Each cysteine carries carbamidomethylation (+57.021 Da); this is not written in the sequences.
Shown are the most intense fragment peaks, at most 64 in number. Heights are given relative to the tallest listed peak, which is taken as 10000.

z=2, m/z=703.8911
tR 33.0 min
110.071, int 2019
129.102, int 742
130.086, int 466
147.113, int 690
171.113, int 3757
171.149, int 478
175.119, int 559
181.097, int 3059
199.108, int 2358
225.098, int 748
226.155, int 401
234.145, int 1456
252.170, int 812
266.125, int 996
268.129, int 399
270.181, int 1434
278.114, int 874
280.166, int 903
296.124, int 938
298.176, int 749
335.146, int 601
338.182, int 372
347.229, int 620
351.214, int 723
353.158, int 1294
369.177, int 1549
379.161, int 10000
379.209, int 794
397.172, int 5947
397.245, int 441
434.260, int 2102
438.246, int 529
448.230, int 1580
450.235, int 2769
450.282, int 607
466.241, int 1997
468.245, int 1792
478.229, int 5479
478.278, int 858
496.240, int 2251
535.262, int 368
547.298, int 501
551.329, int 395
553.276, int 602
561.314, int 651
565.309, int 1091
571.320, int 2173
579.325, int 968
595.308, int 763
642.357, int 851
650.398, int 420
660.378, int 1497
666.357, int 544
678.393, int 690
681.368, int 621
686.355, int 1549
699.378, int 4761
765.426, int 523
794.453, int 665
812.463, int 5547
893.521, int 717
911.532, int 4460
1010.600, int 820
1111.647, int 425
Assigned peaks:
m/z 110.071: immonium H
m/z 129.102: y_1-H2O
m/z 130.086: y_1-NH3
m/z 147.113: y_1
m/z 171.113: int. LG
m/z 181.097: int. PT-H2O
m/z 199.108: int. PT
m/z 225.098: int. HS
m/z 234.145: y_2
m/z 266.125: int. GAH
m/z 268.129: a_3
m/z 270.181: int. VLG
m/z 278.114: b_3-H2O
m/z 280.166: int. PTV-H2O
m/z 296.124: b_3
m/z 298.176: int. PTV
m/z 338.182: int. HSL
m/z 347.229: y_3
m/z 353.158: int. GAHS
m/z 369.177: a_4
m/z 379.161: b_4-H2O
m/z 379.209: int. LGAH
m/z 397.172: b_4
m/z 397.245: int. PTVV
m/z 434.260: y_4
m/z 468.245: a_5
m/z 478.229: b_5-H2O
m/z 496.240: b_5
m/z 571.320: y_5
m/z 595.308: b_6
m/z 642.357: y_6
m/z 681.368: y_7-H2O
m/z 699.378: y_7
m/z 794.453: y_8-H2O
m/z 812.463: y_8
m/z 893.521: y_9-H2O
m/z 911.532: y_9
m/z 1010.600: y_10
m/z 1111.647: y_11
Top hit: [-17.0265]-QSPTVVLGAHSLSK
Probability: 99%
Modified residues: cyclisation to pyroglutamate on the N-terminus
Elemental formula: C62H103N17O20
Monoisotopic mass: 1405.7565 Da
Explained intensity: 78%
Bond coverage: 11 of 13
From protein: Granzyme K (GZMK, P49863)
Protein positions: 76-89
Taxon: Homo sapiens
Residues the ladder does not order: Q1-P3

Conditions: Organism: Homo sapiens. Sample details: clinical group: histologically normal; time: adult; material: CD4+ T cells; extract: basic reversed-phase peptide fractionation; method: basic reversed-phase fractionation, LTQ Orbitrap Velos; fraction: 22. The fragmentation method was HCD.